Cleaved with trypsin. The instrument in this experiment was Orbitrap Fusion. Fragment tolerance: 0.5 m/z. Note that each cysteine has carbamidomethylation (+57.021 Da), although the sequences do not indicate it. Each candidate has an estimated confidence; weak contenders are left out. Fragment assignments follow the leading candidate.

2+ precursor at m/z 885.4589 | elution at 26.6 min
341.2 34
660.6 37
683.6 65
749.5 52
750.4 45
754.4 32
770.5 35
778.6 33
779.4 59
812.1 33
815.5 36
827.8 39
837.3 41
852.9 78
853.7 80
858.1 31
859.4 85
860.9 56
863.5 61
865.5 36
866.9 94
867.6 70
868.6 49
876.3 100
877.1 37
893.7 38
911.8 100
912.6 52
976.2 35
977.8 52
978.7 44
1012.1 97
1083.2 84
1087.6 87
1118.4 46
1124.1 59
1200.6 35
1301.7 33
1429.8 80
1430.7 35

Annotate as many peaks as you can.
859.4 y(8) | 1087.6 y(10) | 1200.6 y(11) | 1301.7 y(12) | 1429.8 y(13) | 779.4 y(15)++ | 683.6 b(7) | 911.8 b(9) | 341.2 y(3) or b(4) | 876.3 prec-H2O++ | 912.6 b(9) isotope | 1430.7 y(13) isotope

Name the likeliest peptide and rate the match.
VLAGQTLDINM[Oxidation]AGEPKP (secure)

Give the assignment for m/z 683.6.
Peak at m/z 683.6, assigned b(7): the first 7 residues (VLAGQTL), charge 1+.